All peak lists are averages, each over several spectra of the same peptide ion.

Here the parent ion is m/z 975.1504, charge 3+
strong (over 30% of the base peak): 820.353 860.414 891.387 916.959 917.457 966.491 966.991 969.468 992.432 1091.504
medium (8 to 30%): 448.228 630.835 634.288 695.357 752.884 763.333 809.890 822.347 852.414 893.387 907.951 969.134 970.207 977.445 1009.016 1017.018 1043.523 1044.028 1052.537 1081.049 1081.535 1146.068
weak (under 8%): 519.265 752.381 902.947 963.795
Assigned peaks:
448.228	y3
519.265	y4
634.288	y5
763.333	y6
820.353	y7
891.387	y8
992.432	y9
1091.504	y10
630.835	b13++
695.357	b14++
752.381	b15++
809.890	b16++
860.414	b17++
916.959	b18++
966.491	b19++
1017.018	b20++
1052.537	b21++
1081.049	b22++
907.951	b18-H2O++
1043.523	b21-H2O++
1044.028	b21-NH3++
969.134	precursor-H2O+++
969.468	precursor-NH3+++
917.457	b18++ M+1
966.991	b19++ M+1
1081.535	b22++ M+1
Ranked matches: {"GAHLGGVHGLTFLENDTLVTAGEDAC[+57.0215]IR": "90%"}
Mods: carbamidomethylation on C26 | Share of listed intensity explained: 89% | Order not fixed by the main ion series: G1-L13, C26-R28

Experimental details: The material is from Zea mays. Fragmentation type: CID.